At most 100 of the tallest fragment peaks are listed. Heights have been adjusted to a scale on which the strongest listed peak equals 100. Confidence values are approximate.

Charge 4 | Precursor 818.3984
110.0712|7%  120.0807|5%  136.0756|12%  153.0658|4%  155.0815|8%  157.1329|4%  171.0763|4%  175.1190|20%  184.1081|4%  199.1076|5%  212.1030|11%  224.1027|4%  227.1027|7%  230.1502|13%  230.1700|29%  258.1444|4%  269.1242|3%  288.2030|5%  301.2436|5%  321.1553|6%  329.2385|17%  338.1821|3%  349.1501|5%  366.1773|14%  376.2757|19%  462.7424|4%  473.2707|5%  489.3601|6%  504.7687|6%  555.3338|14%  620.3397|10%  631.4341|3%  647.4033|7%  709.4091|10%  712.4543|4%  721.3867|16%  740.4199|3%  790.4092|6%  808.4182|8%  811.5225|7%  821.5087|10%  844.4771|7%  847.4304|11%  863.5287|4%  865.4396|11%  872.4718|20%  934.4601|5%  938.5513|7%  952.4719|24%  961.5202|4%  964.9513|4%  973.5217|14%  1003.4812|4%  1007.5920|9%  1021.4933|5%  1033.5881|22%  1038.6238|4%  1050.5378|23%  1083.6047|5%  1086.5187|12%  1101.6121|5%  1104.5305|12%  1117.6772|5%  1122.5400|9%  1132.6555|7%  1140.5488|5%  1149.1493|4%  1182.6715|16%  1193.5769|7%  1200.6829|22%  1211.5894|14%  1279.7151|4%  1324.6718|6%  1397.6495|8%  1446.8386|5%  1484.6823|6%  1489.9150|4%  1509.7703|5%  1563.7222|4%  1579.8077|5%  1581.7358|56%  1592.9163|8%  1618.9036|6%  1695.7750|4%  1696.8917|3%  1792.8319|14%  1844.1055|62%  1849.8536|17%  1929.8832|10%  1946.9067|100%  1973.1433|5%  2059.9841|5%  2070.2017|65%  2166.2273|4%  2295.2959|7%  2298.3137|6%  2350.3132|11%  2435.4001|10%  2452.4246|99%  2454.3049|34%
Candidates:
1. [TMT6plex]-GWFTSGSSTALPGPNPSTMDSGSGDK[TMT6plex]DR (prob. 99%)
Modified residues: a TMT 6/10/11-plex tag on the N-terminus and a TMT 6/10/11-plex tag on K26 | Molecular formula: C133[13C]8H218N36[15N]2O49S | Theoretical neutral mass: 3269.5665 Da | Explained intensity: 39% | Backbone bonds with an ion: 18 of 27 | Species: Homo sapiens | Residues the ladder does not order: G1-W2, S8-T9, T18-D20, S21-D25, K26-D27
Fragment assignments: 120.0807: immonium F, 175.1190: y1, 230.1700: intact tag, 269.1242: int(GPN), 366.1773: int(PGPN), 473.2707: b2, 620.3397: b3, 647.4033: y3, 721.3867: b4, 790.4092: b5-H2O, 808.4182: b5, 847.4304: b6-H2O, 865.4396: b6, 934.4601: b7-H2O, 952.4719: b7, 964.9513: y17-H2O++, 1021.4933: b8-H2O, 1050.5378: y8, 1122.5400: b9-H2O, 1140.5488: b9, 1193.5769: b10-H2O, 1211.5894: b10, 1324.6718: b11, 1397.6495: y11, 1484.6823: y12, 1563.7222: y13-H2O, 1581.7358: y13, 1695.7750: y14, 1792.8319: y15, 1849.8536: y16, 1929.8832: y17-NH3, 1946.9067: y17, 2059.9841: y18

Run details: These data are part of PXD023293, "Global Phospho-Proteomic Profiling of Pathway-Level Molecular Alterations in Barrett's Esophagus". The sample was taken from Homo sapiens. Enzymatic digestion was performed using trypsin. MS/MS acquired on Q Exactive HF-X. Where isotope peaks gave a fragment's charge, it was converted to its singly charged m/z.